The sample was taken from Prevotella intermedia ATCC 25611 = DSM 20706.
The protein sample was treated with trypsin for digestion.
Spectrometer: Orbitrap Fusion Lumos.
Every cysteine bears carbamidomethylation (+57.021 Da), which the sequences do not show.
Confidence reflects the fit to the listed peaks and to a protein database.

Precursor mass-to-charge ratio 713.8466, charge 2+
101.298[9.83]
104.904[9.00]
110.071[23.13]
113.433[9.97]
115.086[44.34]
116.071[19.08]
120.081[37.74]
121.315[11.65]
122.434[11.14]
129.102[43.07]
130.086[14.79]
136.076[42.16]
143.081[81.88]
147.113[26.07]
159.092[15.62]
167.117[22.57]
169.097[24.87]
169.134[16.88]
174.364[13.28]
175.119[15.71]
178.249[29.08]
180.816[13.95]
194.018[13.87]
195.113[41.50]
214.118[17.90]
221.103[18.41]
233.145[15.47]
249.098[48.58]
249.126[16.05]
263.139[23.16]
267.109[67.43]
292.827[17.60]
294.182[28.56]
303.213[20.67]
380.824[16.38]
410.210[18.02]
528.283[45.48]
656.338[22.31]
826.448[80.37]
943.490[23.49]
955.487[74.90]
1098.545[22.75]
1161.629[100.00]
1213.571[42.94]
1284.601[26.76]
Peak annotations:
147.113: y1
294.182: y2
528.283: y4
656.338: y5
1098.545: y9
1213.571: y10
1284.601: y11
143.081: b2
214.118: b3
129.102: y1-H2O
130.086: y1-NH3
115.086: a2
120.081: immonium F
Best hit: AAADEEALQSFFK 99%
Molecular formula: C64H95N15O22
Bond coverage: 7 of 12
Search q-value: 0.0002
Source protein: Peptidylprolyl isomerase (CLI71_03620, A0A2A6EH44)
Location: 301-313
Taxon: Prevotella intermedia
Measured neutral mass: 1425.679 Da
Stretches of unproven order: E5-L8, S10-F11